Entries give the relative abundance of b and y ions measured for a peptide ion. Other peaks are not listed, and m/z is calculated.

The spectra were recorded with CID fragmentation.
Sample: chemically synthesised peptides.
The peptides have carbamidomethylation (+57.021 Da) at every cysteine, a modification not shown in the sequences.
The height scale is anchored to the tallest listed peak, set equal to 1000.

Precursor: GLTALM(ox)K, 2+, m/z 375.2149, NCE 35
(147.11) 20 y1,
(171.11) 230 b2,
(272.16) 90 b3,
(290.16) 110 y5(2+),
(294.15) 30 y2,
(343.20) 70 b4,
(407.23) 100 y3,
(456.28) 20 b5,
(478.27) 150 y4,
(579.32) 1000 y5,
(603.32) 40 b6

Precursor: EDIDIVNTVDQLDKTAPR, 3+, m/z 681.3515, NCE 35
(245.08) 20 b2,
(272.17) 10 y2,
(286.68) 10 y5(2+),
(343.21) 30 y3,
(344.19) 30 y6(2+),
(358.16) 10 b3,
(444.26) 30 y4,
(464.76) 20 y8(2+),
(473.19) 40 b4,
(522.28) 120 y9(2+),
(571.81) 60 y10(2+),
(572.35) 110 y5,
(586.27) 50 b5,
(622.34) 110 y11(2+),
(687.38) 20 y6,
(728.89) 1000 y13(2+),
(785.43) 140 y14(2+),
(799.38) 10 b7,
(800.46) 10 y7,
(842.95) 280 y15(2+),
(899.49) 100 y16(2+),
(900.43) 50 b8,
(928.52) 30 y8,
(957.00) 120 y17(2+),
(999.50) 10 b9,
(1043.55) 20 y9

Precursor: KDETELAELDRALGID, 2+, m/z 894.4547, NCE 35
(373.17) 20 b3,
(417.23) 10 y4,
(474.22) 20 b4,
(603.26) 60 b5,
(644.37) 260 y6,
(650.82) 40 b11(2+),
(686.34) 110 b12(2+),
(716.35) 110 b6,
(742.88) 490 b13(2+),
(759.40) 170 y7,
(771.39) 200 b14(2+),
(772.89) 20 y14(2+),
(787.38) 130 b7,
(827.94) 1000 b15(2+),
(830.41) 20 y15(2+),
(872.48) 240 y8,
(916.43) 90 b8,
(1001.53) 260 y9,
(1029.51) 80 b9,
(1072.56) 380 y10,
(1144.54) 170 b10,
(1185.65) 230 y11,
(1300.64) 50 b11,
(1314.69) 70 y12,
(1371.68) 60 b12,
(1415.74) 80 y13,
(1484.76) 30 b13,
(1541.78) 20 b14,
(1544.78) 70 y14,
(1659.81) 80 y15

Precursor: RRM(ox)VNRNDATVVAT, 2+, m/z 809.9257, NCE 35
(472.25) 467 b7(2+),
(490.29) 133 y5,
(529.77) 1000 b8(2+),
(665.34) 67 b11(2+),
(673.36) 200 b5,
(714.88) 133 b12(2+),
(731.88) 333 y13(2+),
(750.40) 600 b13(2+),
(946.50) 267 y9,
(1306.64) 67 y12

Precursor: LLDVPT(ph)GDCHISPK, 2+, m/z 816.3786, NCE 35
(244.17) 40 y2,
(331.20) 180 y3,
(342.20) 350 b3,
(441.27) 300 b4,
(444.28) 60 y4,
(457.21) 50 y8(2+),
(538.32) 100 b5,
(547.72) 340 y9(2+),
(581.34) 50 y5,
(594.74) 40 b10(2+),
(596.25) 420 y10(2+),
(645.78) 430 y11(2+),
(651.28) 80 b11(2+),
(694.80) 50 b12(2+),
(703.29) 350 y12(2+),
(719.34) 50 b6,
(741.37) 220 y6,
(743.33) 50 b13(2+),
(759.84) 100 y13(2+),
(776.36) 100 b7,
(856.40) 90 y7,
(891.39) 60 b8,
(913.42) 250 y8,
(1094.43) 300 y9,
(1188.48) 10 b10,
(1191.49) 1000 y10,
(1290.55) 70 y11,
(1301.56) 190 b11,
(1388.59) 70 b12,
(1405.58) 20 y12,
(1485.64) 10 b13

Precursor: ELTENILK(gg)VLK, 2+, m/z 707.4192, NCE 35
(243.13) 160 b2,
(260.20) 230 y2,
(344.18) 90 b3,
(357.75) 40 y5(2+),
(359.27) 600 y3,
(414.29) 30 y6(2+),
(471.31) 160 y7(2+),
(473.22) 140 b4,
(528.29) 80 b8(2+),
(535.83) 110 y8(2+),
(577.82) 320 b9(2+),
(586.36) 1000 y9(2+),
(587.27) 290 b5,
(601.40) 930 y4,
(634.37) 170 b10(2+),
(642.90) 510 y10(2+),
(700.35) 60 b6,
(714.49) 900 y5,
(813.44) 260 b7,
(827.57) 370 y6,
(941.61) 890 y7,
(1055.57) 280 b8,
(1070.66) 340 y8,
(1154.64) 280 b9,
(1171.70) 400 y9,
(1267.73) 470 b10,
(1284.79) 80 y10

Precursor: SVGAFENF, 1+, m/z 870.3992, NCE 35
(280.13) 79 y2,
(315.17) 32 b4,
(409.17) 127 y3,
(462.23) 222 b5,
(556.24) 762 y4,
(591.28) 397 b6,
(627.28) 95 y5,
(684.30) 810 y6,
(705.32) 1000 b7,
(783.37) 32 y7

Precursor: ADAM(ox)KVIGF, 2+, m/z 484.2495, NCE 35
(166.09) 270 y1,
(187.07) 70 b2,
(223.11) 660 y2,
(258.11) 60 b3,
(336.19) 180 y3,
(355.70) 20 y6(2+),
(373.20) 20 b7(2+),
(391.22) 740 y7(2+),
(401.71) 100 b8(2+),
(405.14) 120 b4,
(435.26) 30 y4,
(448.73) 90 y8(2+),
(533.24) 50 b5,
(563.36) 180 y5,
(632.31) 260 b6,
(710.39) 210 y6,
(745.39) 1000 b7,
(781.43) 190 y7,
(802.41) 310 b8,
(896.45) 20 y8

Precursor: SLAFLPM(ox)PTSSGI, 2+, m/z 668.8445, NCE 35
(201.12) 20 b2,
(272.16) 80 b3,
(276.16) 10 y3,
(363.19) 50 y4,
(419.23) 180 b4,
(464.24) 20 y5,
(532.31) 510 b5,
(561.29) 360 y6,
(629.37) 20 b6,
(708.32) 40 y7,
(776.40) 330 b7,
(805.38) 1000 y8,
(918.46) 510 y9,
(974.50) 120 b9,
(1061.53) 30 b10,
(1065.53) 60 y10,
(1148.57) 30 b11,
(1205.59) 30 b12

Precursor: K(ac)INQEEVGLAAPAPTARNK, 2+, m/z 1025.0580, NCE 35
(398.24) 20 b3,
(488.29) 20 y4,
(526.30) 60 b4,
(527.28) 10 b9(2+),
(589.34) 10 y5,
(646.85) 10 b12(2+),
(655.34) 40 b5,
(682.36) 20 b13(2+),
(686.39) 260 y6,
(697.89) 10 y14(2+),
(730.89) 30 b14(2+),
(757.43) 30 y7,
(762.41) 20 y15(2+),
(781.41) 10 b15(2+),
(784.38) 70 b6,
(826.44) 30 y16(2+),
(854.48) 1000 y8,
(883.45) 290 b7,
(894.98) 30 b17(2+),
(925.52) 560 y9,
(940.47) 90 b8,
(952.01) 60 b18(2+),
(996.56) 410 y10,
(1053.56) 60 b9,
(1109.64) 90 y11,
(1124.59) 140 b10,
(1166.66) 550 y12,
(1195.63) 210 b11,
(1265.73) 270 y13,
(1292.68) 10 b12,
(1363.72) 40 b13,
(1394.78) 150 y14,
(1523.82) 80 y15,
(1651.88) 30 y16,
(1765.92) 50 y17,
(1788.96) 10 b17

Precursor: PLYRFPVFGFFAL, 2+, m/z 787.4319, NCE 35
(350.21) 40 y3,
(387.72) 10 b6(2+),
(497.28) 30 y4,
(510.79) 20 b8(2+),
(530.31) 80 b4,
(539.30) 40 b9(2+),
(554.30) 20 y5,
(600.83) 40 y10(2+),
(612.83) 210 b10(2+),
(677.38) 90 b5,
(686.37) 520 b11(2+),
(701.37) 130 y6,
(721.88) 1000 b12(2+),
(774.43) 30 b6,
(873.50) 190 b7,
(897.49) 40 y8,
(1020.57) 80 b8,
(1044.56) 50 y9,
(1077.59) 20 b9,
(1200.66) 10 y10,
(1224.66) 110 b10,
(1363.72) 20 y11,
(1371.72) 10 b11

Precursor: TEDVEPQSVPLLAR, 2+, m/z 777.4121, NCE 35
(231.10) 10 b2,
(246.16) 20 y2,
(346.12) 80 b3,
(359.24) 10 y3,
(445.19) 60 b4,
(490.80) 90 y9(2+),
(569.38) 600 y5,
(574.24) 280 b5,
(662.37) 30 y12(2+),
(668.45) 60 y6,
(755.48) 90 y7,
(799.35) 20 b7,
(883.54) 10 y8,
(886.38) 30 b8,
(980.59) 1000 y9,
(985.45) 290 b9,
(1109.63) 180 y10,
(1208.70) 20 y11,
(1308.67) 30 b12,
(1323.73) 20 y12,
(1379.71) 20 b13